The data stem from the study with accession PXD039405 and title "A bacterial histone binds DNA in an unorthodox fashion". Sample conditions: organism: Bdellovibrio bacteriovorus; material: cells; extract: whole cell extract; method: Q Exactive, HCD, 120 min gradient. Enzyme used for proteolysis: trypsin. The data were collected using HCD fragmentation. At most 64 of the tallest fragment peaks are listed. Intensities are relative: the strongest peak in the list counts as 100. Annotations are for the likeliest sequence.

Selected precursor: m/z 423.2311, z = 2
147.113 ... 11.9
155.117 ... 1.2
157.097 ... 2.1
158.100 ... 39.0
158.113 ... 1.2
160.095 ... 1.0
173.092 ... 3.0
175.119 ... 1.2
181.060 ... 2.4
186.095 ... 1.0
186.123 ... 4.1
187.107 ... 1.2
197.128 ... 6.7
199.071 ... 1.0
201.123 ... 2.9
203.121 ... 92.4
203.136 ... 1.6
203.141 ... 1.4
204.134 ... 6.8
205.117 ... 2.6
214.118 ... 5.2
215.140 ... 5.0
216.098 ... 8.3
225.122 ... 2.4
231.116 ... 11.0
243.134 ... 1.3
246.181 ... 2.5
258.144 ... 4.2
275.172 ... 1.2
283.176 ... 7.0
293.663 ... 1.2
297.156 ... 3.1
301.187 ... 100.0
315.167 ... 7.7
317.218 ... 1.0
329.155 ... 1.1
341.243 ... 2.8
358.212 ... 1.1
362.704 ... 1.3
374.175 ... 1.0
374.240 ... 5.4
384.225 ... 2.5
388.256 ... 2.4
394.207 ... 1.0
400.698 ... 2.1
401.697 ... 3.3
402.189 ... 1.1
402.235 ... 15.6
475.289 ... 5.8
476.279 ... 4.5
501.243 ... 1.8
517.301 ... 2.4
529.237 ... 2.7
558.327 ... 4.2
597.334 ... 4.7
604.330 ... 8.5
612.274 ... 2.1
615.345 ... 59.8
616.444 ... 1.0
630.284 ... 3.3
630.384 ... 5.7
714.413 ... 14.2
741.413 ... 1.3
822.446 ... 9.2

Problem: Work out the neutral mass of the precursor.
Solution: It is 844.448 Da, since (m/z − 1.00728) × 2 gives that value.

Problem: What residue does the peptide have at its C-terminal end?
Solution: The residue is lysine (K).

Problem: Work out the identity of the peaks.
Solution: 147.11 is y1, 204.13 is y2, 301.19 is y3, 402.24 is y4, 558.33 is y6, 615.35 is y7, 714.41 is y8, 231.12 is b2, 186.12 is y2-H2O, 187.11 is y2-NH3, 283.18 is y3-H2O, 384.23 is y4-H2O, 597.33 is y7-H2O, 203.12 is a2, 157.10 is internal VG, 201.12 is internal VT, 214.12 is internal VGG, 258.14 is internal GVT, 315.17 is internal GGVT

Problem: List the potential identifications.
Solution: MVGGVTPGK (confidence 0.99)